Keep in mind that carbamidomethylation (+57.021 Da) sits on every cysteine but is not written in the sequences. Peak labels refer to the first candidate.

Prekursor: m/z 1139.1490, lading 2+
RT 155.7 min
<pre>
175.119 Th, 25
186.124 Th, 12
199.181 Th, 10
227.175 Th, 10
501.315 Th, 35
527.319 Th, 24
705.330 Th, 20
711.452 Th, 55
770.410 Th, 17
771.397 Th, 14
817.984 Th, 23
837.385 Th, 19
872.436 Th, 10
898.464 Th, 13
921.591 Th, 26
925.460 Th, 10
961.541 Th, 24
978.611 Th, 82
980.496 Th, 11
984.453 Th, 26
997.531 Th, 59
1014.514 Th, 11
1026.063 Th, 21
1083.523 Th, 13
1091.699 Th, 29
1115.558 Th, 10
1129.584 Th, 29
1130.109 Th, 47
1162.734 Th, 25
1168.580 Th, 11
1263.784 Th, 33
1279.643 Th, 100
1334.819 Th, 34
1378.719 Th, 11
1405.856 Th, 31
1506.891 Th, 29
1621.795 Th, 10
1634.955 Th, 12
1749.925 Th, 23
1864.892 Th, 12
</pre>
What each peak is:
y1 175.119
y4 501.315
y6 711.452
y8 921.591
y9 978.611
y10 1091.699
y11 1162.734
y12 1263.784
y13 1334.819
y14 1405.856
y15 1506.891
y16 1634.955
y16^2 817.984
y19^2 961.541
y20^2 1026.063
b2 227.175
b7 771.397
b8 872.436
b10 1014.514
b11 1115.558
b9-18 925.460
b12-18 1168.580
a2 199.181
Peptide: IIETADQTAATAIGPIPLPTKR
Match probability: 0.99
Close rivals: none
Modified residues: none
Formula: C101H173N27O32
Theoretical neutral mass: 2276.2740 Da
Precursor mass error: +4.1 ppm
Backbone bonds with an ion: 14 of 21
Neutral mass: 2276.283 Da

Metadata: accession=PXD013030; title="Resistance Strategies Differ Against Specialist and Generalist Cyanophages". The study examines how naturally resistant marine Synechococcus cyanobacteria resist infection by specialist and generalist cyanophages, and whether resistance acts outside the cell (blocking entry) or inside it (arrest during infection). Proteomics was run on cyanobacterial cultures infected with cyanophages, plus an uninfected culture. Experimental condition: organism: Synechococcus; treatment: cyanophage infection. Digestion of the proteins employed trypsin. Spectra from Q Exactive, fragmentation method HCD.